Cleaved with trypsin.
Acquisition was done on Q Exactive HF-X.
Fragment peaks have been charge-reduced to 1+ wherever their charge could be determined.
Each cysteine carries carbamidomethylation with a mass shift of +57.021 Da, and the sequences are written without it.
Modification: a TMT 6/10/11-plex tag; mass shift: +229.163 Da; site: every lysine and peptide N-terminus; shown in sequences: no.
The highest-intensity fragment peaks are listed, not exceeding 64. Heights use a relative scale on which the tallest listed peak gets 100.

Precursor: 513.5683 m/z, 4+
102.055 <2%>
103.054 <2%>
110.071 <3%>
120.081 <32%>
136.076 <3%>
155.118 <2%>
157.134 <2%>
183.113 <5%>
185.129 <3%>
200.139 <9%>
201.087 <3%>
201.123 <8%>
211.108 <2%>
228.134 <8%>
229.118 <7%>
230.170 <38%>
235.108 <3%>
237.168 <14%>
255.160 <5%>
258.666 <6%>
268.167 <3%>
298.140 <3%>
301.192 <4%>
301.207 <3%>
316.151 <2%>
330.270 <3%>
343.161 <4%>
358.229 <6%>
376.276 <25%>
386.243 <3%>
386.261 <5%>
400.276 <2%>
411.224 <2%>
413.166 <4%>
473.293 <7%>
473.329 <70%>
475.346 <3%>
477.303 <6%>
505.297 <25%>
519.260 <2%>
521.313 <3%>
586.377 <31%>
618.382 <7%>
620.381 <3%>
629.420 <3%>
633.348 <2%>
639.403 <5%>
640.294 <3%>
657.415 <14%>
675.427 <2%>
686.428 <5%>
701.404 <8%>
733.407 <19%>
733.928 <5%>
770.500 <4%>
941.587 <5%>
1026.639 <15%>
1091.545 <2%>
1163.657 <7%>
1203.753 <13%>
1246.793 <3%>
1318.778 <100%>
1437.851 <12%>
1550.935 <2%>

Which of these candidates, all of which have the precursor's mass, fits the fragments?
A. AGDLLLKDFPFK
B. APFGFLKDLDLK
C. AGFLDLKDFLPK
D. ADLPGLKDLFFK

Answer: C
Match counts for b and y ions: 4 for A, 2 for B, 10 for C and 2 for D.

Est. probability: 99%
Matched peaks: 120.081 Imm-F; 201.123 int(LD-28); 229.118 int(LD); 230.170 intact tag; 237.168 y2^2; 301.207 b1; 358.229 b2; 376.276 y1; 473.293 int(KD); 473.329 y2; 477.303 a3; 505.297 b3; 586.377 int(DLK); 618.382 b4; 701.404 int(DLKD); 733.407 b5; 1203.753 b7; 1318.778 b8